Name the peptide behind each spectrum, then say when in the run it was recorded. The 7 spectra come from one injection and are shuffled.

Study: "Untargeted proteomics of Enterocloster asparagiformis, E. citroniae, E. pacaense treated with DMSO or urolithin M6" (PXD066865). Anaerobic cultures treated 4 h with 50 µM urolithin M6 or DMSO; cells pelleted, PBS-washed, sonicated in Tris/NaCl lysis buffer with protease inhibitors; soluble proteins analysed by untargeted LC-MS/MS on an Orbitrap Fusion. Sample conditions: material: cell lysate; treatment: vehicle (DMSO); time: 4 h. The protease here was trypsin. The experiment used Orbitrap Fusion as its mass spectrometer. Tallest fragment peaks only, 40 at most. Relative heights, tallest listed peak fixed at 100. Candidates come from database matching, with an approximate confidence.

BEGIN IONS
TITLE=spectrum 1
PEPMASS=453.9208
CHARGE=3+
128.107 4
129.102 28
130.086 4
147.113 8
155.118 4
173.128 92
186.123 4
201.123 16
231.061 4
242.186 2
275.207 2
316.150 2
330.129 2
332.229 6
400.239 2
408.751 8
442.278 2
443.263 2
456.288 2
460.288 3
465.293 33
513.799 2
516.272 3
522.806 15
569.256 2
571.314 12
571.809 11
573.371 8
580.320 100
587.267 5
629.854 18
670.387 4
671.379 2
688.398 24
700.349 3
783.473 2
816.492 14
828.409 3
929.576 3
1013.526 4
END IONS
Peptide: TVDDLKDLQGKK
Estimated confidence: 99%
Could also be: none close
Peak assignments:
y(1)	147.11
y(2)	275.21
y(3)	332.23
y(4)	460.29
y(5)	573.37
y(6)	688.40
y(7)	816.49
y(7)^2	408.75
y(8)	929.58
y(8)^2	465.29
y(9)^2	522.81
y(10)^2	580.32
y(11)^2	629.85
b(2)	201.12
b(3)	316.15
y(1)-H2O	129.10
y(1)-NH3	130.09
y(4)-H2O	442.28
y(4)-NH3	443.26
y(6)-H2O	670.39
y(6)-NH3	671.38
y(7)-NH3^2	400.24
y(8)-H2O^2	456.29
y(9)-H2O^2	513.80
y(10)-H2O^2	571.31
y(10)-NH3^2	571.81
a(2)	173.13
internal GK	186.12
internal DD	231.06
internal LK	242.19
internal VDD	330.13
Recorded at 47.5 min

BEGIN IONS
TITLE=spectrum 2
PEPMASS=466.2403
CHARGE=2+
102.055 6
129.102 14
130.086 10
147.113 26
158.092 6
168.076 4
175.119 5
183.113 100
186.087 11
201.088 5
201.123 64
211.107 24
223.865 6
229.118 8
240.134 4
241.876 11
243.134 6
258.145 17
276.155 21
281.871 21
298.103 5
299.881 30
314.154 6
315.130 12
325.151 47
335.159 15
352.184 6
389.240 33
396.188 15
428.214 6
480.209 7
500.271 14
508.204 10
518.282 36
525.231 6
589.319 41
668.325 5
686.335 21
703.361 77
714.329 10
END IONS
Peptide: EVNAELEK
Estimated confidence: 99%
Could also be: none close
Peak assignments:
y(1)	147.11
y(2)	276.16
y(3)	389.24
y(4)	518.28
y(5)	589.32
y(6)	703.36
y(6)^2	352.18
b(2)	229.12
y(1)-H2O	129.10
y(1)-NH3	130.09
y(2)-H2O	258.15
y(4)-H2O	500.27
y(6)-NH3	686.34
b(2)-H2O	211.11
b(3)-H2O	325.15
b(4)-H2O	396.19
b(5)-H2O	525.23
a(1)	102.06
a(2)	201.12
internal NA-CO	158.09
internal NA	186.09
internal AE	201.09
internal EL	243.13
internal NAE	315.13
internal NAEL	428.21
Recorded at 41.2 min

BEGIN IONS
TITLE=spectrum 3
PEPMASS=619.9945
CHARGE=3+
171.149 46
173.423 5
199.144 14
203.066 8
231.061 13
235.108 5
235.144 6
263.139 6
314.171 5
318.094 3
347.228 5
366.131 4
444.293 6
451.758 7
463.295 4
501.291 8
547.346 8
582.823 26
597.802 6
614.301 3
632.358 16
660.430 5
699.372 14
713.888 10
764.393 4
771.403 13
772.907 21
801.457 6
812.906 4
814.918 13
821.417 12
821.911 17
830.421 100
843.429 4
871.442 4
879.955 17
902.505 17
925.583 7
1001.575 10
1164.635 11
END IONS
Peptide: VVDFNENDHKISLSIK
Estimated confidence: 99%
Could also be: none close
Peak assignments:
y(3)	347.23
y(5)	547.35
y(6)	660.43
y(8)	925.58
y(8)^2	463.30
y(12)^2	699.37
y(13)^2	772.91
y(14)^2	830.42
y(15)^2	879.96
b(2)	199.14
b(3)	314.17
y(13)-NH3^2	764.39
y(14)-H2O^2	821.42
y(14)-NH3^2	821.91
y(15)-NH3^2	871.44
a(2)	171.15
Recorded at 82.6 min

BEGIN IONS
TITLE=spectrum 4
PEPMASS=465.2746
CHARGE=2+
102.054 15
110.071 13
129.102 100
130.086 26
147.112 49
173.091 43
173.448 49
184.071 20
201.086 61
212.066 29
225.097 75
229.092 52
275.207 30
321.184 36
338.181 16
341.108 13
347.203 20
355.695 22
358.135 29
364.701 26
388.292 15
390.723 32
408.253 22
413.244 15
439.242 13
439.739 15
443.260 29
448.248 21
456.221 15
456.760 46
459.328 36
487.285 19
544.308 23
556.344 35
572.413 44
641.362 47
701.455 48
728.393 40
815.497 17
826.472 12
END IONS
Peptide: NNELAIKK
Estimated confidence: 99%
Could also be: none close
Peak assignments:
y(1)	147.11
y(2)	275.21
y(3)	388.29
y(4)	459.33
y(5)	572.41
y(6)	701.46
y(7)	815.50
y(7)^2	408.25
b(2)	229.09
b(3)	358.14
y(1)-H2O	129.10
y(1)-NH3	130.09
b(2)-NH3	212.07
b(3)-NH3	341.11
precursor-NH3^2	456.76
imm. E	102.05
Likely interfering peptide: AESPGPSVGK (2+), giving b(2) 201.09, y(5) 487.29, y(6) 544.31, y(7) 641.36, y(8) 728.39
Recorded at 32.5 min

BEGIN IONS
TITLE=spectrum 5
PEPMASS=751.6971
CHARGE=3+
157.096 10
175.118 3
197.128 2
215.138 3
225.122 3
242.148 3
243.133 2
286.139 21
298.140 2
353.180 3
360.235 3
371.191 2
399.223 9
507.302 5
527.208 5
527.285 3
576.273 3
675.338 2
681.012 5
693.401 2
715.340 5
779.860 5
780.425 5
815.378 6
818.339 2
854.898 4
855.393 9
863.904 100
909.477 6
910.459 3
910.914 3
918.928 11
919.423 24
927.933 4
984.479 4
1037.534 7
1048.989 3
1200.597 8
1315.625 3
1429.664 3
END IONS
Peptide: GVELQPAENDYQESSVFGKR
Estimated confidence: 99%
Could also be: none close
Peak assignments:
y(1)	175.12
y(3)	360.24
y(4)	507.30
y(6)	693.40
y(8)	909.48
y(9)	1037.53
y(10)	1200.60
y(11)	1315.63
y(12)	1429.66
y(12)^2	715.34
y(13)^2	779.86
y(14)^2	815.38
y(15)^2	863.90
y(16)^2	927.93
y(17)^2	984.48
y(18)^2	1048.99
b(2)	157.10
b(3)	286.14
b(4)	399.22
b(5)	527.29
y(15)-H2O^2	854.90
y(15)-NH3^2	855.39
y(16)-H2O^2	918.93
y(16)-NH3^2	919.42
internal EL-CO	215.14
internal EL-H2O	225.12
internal LQ	242.15
internal EL	243.13
internal PAE	298.14
internal ELQ-H2O	353.18
internal ELQ	371.19
internal PAEND	527.21
Recorded at 86.7 min

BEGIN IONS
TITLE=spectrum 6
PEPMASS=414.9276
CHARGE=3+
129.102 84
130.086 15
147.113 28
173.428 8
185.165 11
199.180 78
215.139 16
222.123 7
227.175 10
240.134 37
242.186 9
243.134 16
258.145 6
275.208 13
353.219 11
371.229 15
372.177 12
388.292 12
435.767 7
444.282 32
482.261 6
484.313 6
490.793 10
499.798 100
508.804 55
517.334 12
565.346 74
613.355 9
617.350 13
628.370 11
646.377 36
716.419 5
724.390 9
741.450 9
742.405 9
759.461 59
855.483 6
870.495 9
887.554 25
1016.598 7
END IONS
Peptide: LIEKIEELKK
Estimated confidence: 99%
Could also be: none close
Peak assignments:
y(1)	147.11
y(2)	275.21
y(3)	388.29
y(4)	517.33
y(5)	646.38
y(6)	759.46
y(7)	887.55
y(7)^2	444.28
y(8)	1016.60
y(8)^2	508.80
y(9)^2	565.35
b(2)	227.18
b(4)	484.31
b(7)	855.48
y(1)-H2O	129.10
y(1)-NH3	130.09
y(5)-H2O	628.37
y(6)-H2O	741.45
y(6)-H2O^2	371.23
y(7)-NH3^2	435.77
y(8)-H2O^2	499.80
a(2)	199.18
internal IE-CO	215.14
internal EK-H2O	240.13
internal KI	242.19
internal IE	243.13
internal EK	258.15
internal IEE	372.18
Recorded at 59.7 min

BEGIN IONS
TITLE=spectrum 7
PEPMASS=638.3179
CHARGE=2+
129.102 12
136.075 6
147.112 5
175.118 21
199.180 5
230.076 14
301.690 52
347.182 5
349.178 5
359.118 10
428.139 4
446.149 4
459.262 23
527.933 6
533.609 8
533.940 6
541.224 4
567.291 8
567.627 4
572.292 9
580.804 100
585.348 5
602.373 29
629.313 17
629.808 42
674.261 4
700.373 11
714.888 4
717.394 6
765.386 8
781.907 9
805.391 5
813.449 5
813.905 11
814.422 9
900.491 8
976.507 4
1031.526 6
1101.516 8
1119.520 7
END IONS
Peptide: DNESLDSALRR
Estimated confidence: 99%
Could also be: none close
Peak assignments:
y(1)	175.12
y(5)	602.37
y(5)^2	301.69
y(6)	717.39
y(8)^2	459.26
y(10)^2	580.80
b(2)	230.08
b(3)	359.12
b(4)	446.15
b(6)	674.26
b(10)	1101.52
y(5)-NH3	585.35
y(6)-NH3	700.37
y(7)-NH3	813.45
y(8)-NH3	900.49
y(10)-NH3^2	572.29
b(4)-H2O	428.14
b(5)-H2O	541.22
precursor-H2O^2	629.31
precursor-NH3^2	629.81
Recorded at 60.8 min